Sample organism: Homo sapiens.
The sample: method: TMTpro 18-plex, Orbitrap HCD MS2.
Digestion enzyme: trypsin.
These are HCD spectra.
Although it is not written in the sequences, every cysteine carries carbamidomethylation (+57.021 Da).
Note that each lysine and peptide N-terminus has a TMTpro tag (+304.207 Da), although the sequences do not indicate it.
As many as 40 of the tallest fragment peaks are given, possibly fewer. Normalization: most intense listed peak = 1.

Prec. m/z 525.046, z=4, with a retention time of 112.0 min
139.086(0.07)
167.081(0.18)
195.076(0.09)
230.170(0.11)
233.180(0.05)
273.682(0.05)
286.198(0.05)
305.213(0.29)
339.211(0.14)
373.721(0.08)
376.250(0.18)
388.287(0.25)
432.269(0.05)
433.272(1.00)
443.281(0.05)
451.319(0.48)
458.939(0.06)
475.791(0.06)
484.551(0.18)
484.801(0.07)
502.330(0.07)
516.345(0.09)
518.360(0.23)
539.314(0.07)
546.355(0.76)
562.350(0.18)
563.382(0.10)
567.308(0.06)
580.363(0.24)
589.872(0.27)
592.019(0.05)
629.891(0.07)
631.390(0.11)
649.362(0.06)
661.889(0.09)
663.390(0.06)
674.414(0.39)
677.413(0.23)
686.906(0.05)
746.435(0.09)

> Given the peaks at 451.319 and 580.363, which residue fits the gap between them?
The residue matching the gap of 129.044 is glutamate (E), residue mass 129.043.

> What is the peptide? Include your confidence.
* AGLQM[+15.9949]KS[+79.9663]PEK [99%]

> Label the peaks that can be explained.
y1 +K	451.32
y2 +E	580.36
y3 +P	677.41
y3^2	339.21
b1 +A	376.25
b2 +G	433.27
b3 +L	546.36
b4 +Q	674.41
y2-H2O	562.35
y4-H3PO4	746.44
y4-H3PO4^2	373.72
y5-H3PO4^2	589.87
y6-H3PO4^2	663.39
b7-H3PO4^2	661.89
a3	518.36
tag ion	305.21

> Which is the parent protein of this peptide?
Pygopus homolog 2 (PYGO2, Q9BRQ0), residues 34 to 43.